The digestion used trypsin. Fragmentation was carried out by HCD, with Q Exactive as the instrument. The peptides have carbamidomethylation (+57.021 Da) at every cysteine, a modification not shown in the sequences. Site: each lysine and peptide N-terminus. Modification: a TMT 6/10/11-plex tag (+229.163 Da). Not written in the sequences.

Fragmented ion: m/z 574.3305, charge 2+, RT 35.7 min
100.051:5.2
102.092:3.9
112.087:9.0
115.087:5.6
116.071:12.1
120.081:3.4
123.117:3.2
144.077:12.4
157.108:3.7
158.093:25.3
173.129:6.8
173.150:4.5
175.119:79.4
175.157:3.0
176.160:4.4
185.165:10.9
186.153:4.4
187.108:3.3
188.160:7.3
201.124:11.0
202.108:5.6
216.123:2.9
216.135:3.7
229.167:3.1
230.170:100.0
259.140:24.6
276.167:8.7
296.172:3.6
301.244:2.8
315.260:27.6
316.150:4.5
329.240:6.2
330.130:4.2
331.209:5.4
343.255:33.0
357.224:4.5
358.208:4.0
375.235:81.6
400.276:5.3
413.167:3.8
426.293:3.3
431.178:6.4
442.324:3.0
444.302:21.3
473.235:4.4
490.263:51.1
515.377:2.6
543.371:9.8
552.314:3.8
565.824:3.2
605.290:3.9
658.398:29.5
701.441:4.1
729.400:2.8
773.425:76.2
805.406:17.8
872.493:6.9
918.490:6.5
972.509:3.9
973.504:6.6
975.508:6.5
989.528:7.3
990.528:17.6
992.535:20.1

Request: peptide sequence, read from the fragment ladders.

From precursor m/z 574.3305 and charge 2+, the neutral mass comes to 1146.646 Da.

Beginning at water plus a proton (19.018), read the y ions from the C-terminus:
y1 175.119: +156.101 = R
y2 276.167: +101.048 = T
y3 375.235: +99.068 = V
y4 490.263: +115.028 = D
y5 605.290: +115.027 = D
y7 805.406: +200.116 = a gap that may be L/I + S, or T + V (this step gives no order)
Step from the last y ion to MH+: 342.25 = L/I with the terminal +229.16

Reading from the N-terminal end, the b series starts at a proton (1.007):
b1 343.255: +342.248 = L/I with the terminal +229.16
b2 444.302: +101.047 = T
b3 543.371: +99.069 = V
b4 658.398: +115.027 = D
b5 773.425: +115.027 = D
b6 872.493: +99.068 = V
Going from the last b ion to the whole peptide (MH+ minus water): 257.15 = a gap that may be R + T (this step gives no order)

With a calculated mass of 1146.645 Da, ITVDDVTR is the matched peptide. The steps do not tell L from I, so the letters chosen there are not shown by the ladders.

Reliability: almost certain
Peak identities: {"imm. R-NH3": 112.087, "y(1)-H2O": 157.108, "y(1)-NH3": 158.093, "int. TV-CO": 173.129, "y(1)": 175.119, "int. TV": 201.124, "intact tag": 230.170, "y(2)-NH3": 259.140, "y(2)": 276.167, "a(1)": 315.260, "int. TVD": 316.150, "int. VDD": 330.130, "b(1)": 343.255, "y(3)-H2O": 357.224, "y(3)-NH3": 358.208, "y(3)": 375.235, "b(2)-H2O": 426.293, "int. TVDD": 431.178, "b(2)": 444.302, "y(4)-NH3": 473.235, "y(4)": 490.263, "a(3)": 515.377, "b(3)": 543.371, "y(5)": 605.290, "b(4)": 658.398, "b(5)": 773.425, "y(7)": 805.406, "b(6)": 872.493}